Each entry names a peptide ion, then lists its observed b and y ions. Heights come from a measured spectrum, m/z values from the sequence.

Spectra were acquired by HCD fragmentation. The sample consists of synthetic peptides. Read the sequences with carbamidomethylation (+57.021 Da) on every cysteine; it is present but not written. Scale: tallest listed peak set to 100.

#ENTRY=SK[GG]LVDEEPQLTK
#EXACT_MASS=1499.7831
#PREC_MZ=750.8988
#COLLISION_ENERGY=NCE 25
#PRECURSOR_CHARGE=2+
(147.113, 6) [y1],
(248.160, 12) [y2],
(330.177, 41) [b2],
(361.245, 5) [y3],
(443.261, 43) [b3],
(489.303, 2) [y4],
(542.330, 30) [b4],
(586.356, 37) [y5],
(657.357, 10) [b5],
(707.383, 9) [y11++],
(715.398, 14) [y6],
(786.399, 7) [b6],
(844.441, 19) [y7],
(915.442, 18) [b7],
(959.468, 77) [y8],
(1012.495, 2) [b8],
(1058.536, 81) [y9],
(1140.553, 4) [b9],
(1171.620, 100) [y10],
(1253.637, 8) [b10],
(1354.685, 5) [b11]
END

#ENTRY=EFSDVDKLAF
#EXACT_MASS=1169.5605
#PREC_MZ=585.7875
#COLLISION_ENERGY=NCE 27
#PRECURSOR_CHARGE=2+
(166.086, 100) [y1],
(237.123, 25) [y2],
(277.118, 13) [b2],
(478.302, 5) [y4],
(593.329, 25) [y5],
(692.398, 14) [y6],
(807.425, 12) [y7],
(894.457, 34) [y8],
(934.452, 13) [b8],
(1005.489, 16) [b9]
END

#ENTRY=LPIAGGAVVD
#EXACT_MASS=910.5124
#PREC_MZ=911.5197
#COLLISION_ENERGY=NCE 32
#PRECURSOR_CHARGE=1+
(211.144, 67) [b2],
(233.113, 8) [y2],
(324.228, 28) [b3],
(332.182, 4) [y3],
(395.265, 42) [b4],
(452.287, 16) [b5],
(509.308, 26) [b6],
(580.345, 100) [b7],
(588.299, 8) [y7],
(679.414, 79) [b8],
(778.482, 17) [b9],
(798.436, 13) [y9]
END

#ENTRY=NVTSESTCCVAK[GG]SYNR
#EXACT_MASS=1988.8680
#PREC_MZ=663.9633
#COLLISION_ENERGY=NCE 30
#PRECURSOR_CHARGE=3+
(175.119, 17) [y1],
(214.119, 58) [b2],
(289.162, 15) [y2],
(315.166, 11) [b3],
(391.201, 8) [y5++],
(426.720, 14) [y6++],
(452.225, 10) [y3],
(539.257, 100) [y4],
(556.269, 10) [y8++],
(636.285, 22) [y9++],
(686.808, 14) [y10++],
(730.324, 29) [y11++],
(781.395, 47) [y5],
(794.846, 13) [y12++],
(838.362, 31) [y13++],
(852.432, 100) [y6],
(888.886, 56) [y14++],
(951.501, 44) [y7],
(1111.531, 40) [y8],
(1271.562, 30) [y9],
(1372.610, 13) [y10]
END

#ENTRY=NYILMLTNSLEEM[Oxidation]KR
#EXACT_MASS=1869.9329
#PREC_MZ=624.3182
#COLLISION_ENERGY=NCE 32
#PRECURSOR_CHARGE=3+
(175.119, 29) [y1],
(278.114, 84) [b2],
(303.214, 6) [y2],
(391.198, 75) [b3],
(450.249, 8) [y3],
(454.729, 4) [y7++],
(504.282, 4) [b4],
(511.750, 12) [y8++],
(562.274, 47) [y9++],
(579.292, 18) [y4],
(618.816, 67) [y10++],
(684.336, 65) [y11++],
(708.334, 24) [y5],
(740.879, 100) [y12++],
(797.421, 51) [y13++],
(821.419, 20) [y6],
(878.952, 4) [y14++],
(908.451, 22) [y7],
(1022.494, 33) [y8],
(1123.541, 43) [y9],
(1236.625, 18) [y10],
(1367.666, 8) [y11]
END

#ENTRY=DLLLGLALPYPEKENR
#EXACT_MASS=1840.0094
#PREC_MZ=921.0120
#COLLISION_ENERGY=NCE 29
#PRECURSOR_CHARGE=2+
(175.119, 1) [y1],
(229.118, 20) [b2],
(289.162, 6) [y2],
(342.202, 28) [b3],
(418.204, 2) [y3],
(455.286, 5) [b4],
(512.308, 17) [b5],
(516.759, 5) [y8++],
(546.299, 5) [y4],
(573.301, 4) [y9++],
(608.820, 3) [y10++],
(625.392, 13) [b6],
(665.362, 3) [y11++],
(693.872, 7) [y12++],
(696.429, 31) [b7],
(750.414, 9) [y13++],
(772.395, 12) [y6],
(806.956, 4) [y14++],
(809.513, 6) [b8],
(863.499, 3) [y15++],
(935.458, 4) [y7],
(1032.511, 100) [y8],
(1145.595, 26) [y9],
(1216.632, 24) [y10],
(1329.716, 5) [y11],
(1386.738, 22) [y12],
(1499.822, 5) [y13],
(1552.862, 1) [b14]
END

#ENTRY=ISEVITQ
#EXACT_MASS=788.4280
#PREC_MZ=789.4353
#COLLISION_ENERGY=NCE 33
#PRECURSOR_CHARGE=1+
(147.076, 32) [y1],
(201.123, 36) [b2],
(248.124, 62) [y2],
(330.166, 88) [b3],
(361.208, 8) [y3],
(429.234, 100) [b4],
(542.318, 6) [b5]
END

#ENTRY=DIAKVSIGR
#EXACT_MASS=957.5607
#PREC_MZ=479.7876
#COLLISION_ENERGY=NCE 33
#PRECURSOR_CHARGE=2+
(175.119, 7) [y1],
(229.118, 34) [b2],
(232.140, 4) [y2],
(300.155, 7) [b3],
(330.214, 18) [y6++],
(345.224, 5) [y3],
(365.732, 25) [y7++],
(422.274, 7) [y8++],
(428.250, 2) [b4],
(432.257, 58) [y4],
(527.319, 8) [b5],
(531.325, 100) [y5],
(614.351, 1) [b6],
(659.420, 45) [y6],
(730.457, 72) [y7]
END

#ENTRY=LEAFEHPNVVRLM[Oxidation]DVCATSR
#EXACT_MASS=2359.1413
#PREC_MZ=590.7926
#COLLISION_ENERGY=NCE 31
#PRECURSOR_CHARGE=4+
(175.119, 4) [y1],
(243.134, 34) [b2],
(314.171, 3) [b3],
(363.199, 2) [y3],
(434.236, 4) [y4],
(545.276, 12) [y14+++],
(590.963, 29) [y15+++],
(594.266, 7) [y5],
(612.795, 2) [y10++],
(633.977, 6) [y16+++],
(662.329, 6) [y11++],
(683.000, 15) [y17+++],
(693.335, 10) [y6],
(706.679, 92) [y18+++],
(711.863, 4) [y12++],
(729.350, 4) [b19+++],
(749.693, 36) [y19+++],
(768.885, 9) [y13++],
(776.901, 4) [b13++],
(817.411, 100) [y14++],
(885.941, 12) [y15++],
(950.462, 6) [y16++]
END

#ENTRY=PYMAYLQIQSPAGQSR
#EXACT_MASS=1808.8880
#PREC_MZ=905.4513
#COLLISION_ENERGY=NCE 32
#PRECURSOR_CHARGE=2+
(175.119, 75) [y1],
(261.123, 100) [b2],
(392.164, 59) [b3],
(463.201, 38) [b4],
(615.321, 40) [y6],
(626.264, 29) [b5],
(702.353, 52) [y7],
(739.348, 21) [b6],
(830.411, 64) [y8],
(943.496, 53) [y9],
(1071.554, 94) [y10],
(1184.638, 88) [y11],
(1347.702, 83) [y12],
(1418.739, 50) [y13],
(1549.779, 34) [y14]
END

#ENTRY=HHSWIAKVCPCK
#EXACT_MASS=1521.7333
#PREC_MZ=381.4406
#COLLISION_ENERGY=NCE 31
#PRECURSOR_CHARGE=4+
(138.066, 9) [b2++],
(147.113, 12) [y1],
(181.582, 2) [b3++],
(202.602, 1) [y3++],
(274.622, 26) [b4++],
(275.125, 100) [b2],
(282.617, 1) [y4++],
(307.143, 22) [y2],
(331.164, 1) [b5++],
(332.151, 2) [y5++],
(362.157, 25) [b3],
(366.682, 1) [b6++],
(396.199, 34) [y6++],
(404.196, 89) [y3],
(431.717, 52) [y7++],
(480.264, 2) [b8++],
(488.259, 22) [y8++],
(548.236, 20) [b4],
(560.279, 3) [b9++],
(564.227, 39) [y4],
(581.299, 1) [y9++],
(661.320, 4) [b5],
(663.295, 47) [y5],
(732.358, 4) [b6],
(791.390, 14) [y6],
(862.427, 15) [y7],
(975.511, 1) [y8]
END

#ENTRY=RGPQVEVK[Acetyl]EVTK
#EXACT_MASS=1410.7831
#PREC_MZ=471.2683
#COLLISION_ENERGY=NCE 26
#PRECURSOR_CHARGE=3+
(147.113, 7) [y1],
(156.095, 1) [b3++],
(214.130, 8) [b2],
(220.124, 19) [b4++],
(248.160, 11) [y2],
(269.658, 7) [b5++],
(311.183, 2) [b3],
(323.692, 6) [y5++],
(334.180, 6) [b6++],
(347.229, 8) [y3],
(373.226, 12) [y6++],
(439.241, 100) [b4],
(468.767, 2) [b8++],
(476.271, 17) [y4],
(487.282, 2) [y8++],
(533.288, 2) [b9++],
(538.310, 48) [b5],
(628.348, 2) [y11++],
(633.346, 2) [b11++],
(646.377, 53) [y5],
(667.352, 36) [b6],
(745.445, 63) [y6],
(766.421, 6) [b7],
(874.488, 45) [y7],
(936.526, 2) [b8],
(973.556, 10) [y8],
(1065.569, 2) [b9]
END

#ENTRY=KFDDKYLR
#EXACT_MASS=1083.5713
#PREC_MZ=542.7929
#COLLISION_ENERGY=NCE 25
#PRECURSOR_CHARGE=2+
(175.119, 16) [y1],
(276.171, 13) [b2],
(288.203, 3) [y2],
(347.698, 2) [y5++],
(391.198, 15) [b3],
(405.211, 5) [y6++],
(451.266, 10) [y3],
(478.745, 58) [y7++],
(506.225, 26) [b4],
(579.361, 40) [y4],
(634.320, 6) [b5],
(694.388, 29) [y5],
(809.415, 65) [y6],
(910.467, 8) [b7],
(956.484, 100) [y7]
END

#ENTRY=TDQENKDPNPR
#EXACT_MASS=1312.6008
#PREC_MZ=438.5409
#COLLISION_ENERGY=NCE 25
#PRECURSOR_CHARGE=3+
(175.119, 3) [y1],
(217.082, 40) [b2],
(242.137, 30) [y4++],
(272.172, 23) [y2],
(299.651, 5) [y5++],
(345.140, 5) [b3],
(363.698, 5) [y6++],
(386.215, 8) [y3],
(416.178, 18) [b7++],
(420.720, 17) [y7++],
(474.183, 5) [b4],
(483.267, 100) [y4],
(485.241, 23) [y8++],
(549.270, 60) [y9++],
(606.784, 54) [y10++],
(831.348, 9) [b7],
(840.432, 3) [y7]
END